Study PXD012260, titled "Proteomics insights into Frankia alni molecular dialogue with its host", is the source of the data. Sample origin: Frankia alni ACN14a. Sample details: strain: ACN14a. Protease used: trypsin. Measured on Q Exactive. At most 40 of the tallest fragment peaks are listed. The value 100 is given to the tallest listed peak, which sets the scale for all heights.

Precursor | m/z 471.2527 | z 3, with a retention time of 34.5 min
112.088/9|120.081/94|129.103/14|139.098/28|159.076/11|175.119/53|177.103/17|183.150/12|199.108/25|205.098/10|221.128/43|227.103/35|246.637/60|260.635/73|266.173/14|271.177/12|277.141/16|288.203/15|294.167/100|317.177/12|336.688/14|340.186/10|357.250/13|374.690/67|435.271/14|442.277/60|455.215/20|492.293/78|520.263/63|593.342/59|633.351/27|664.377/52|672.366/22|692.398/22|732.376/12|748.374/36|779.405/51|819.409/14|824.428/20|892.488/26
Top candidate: RHPELDATGFLR - very high
Modified residues: none; Theoretical neutral mass: 1410.7368 Da; Matched intensity: 76%; Bond coverage: 9 of 11; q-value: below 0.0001; Organism: Frankia alni; Residues whose order the peaks leave open: R1-H2, P3-E4
Explained peaks: 112.088 -> immonium R-NH3; 120.081 -> immonium F; 159.076 -> internal TG; 175.119 -> y1; 177.103 -> internal GF-CO; 199.108 -> internal PE-CO; 205.098 -> internal GF; 227.103 -> internal PE; 260.635 -> b4²⁺; 266.173 -> a2; 271.177 -> y2-NH3; 277.141 -> b2-NH3; 288.203 -> y2; 294.167 -> b2; 317.177 -> b5²⁺; 340.186 -> internal PEL; 374.690 -> b6²⁺; 435.271 -> y3; 455.215 -> internal PELD; 492.293 -> y4; 520.263 -> b4; 593.342 -> y5; 633.351 -> b5; 664.377 -> y6; 748.374 -> b6; 779.405 -> y7; 819.409 -> b7; 892.488 -> y8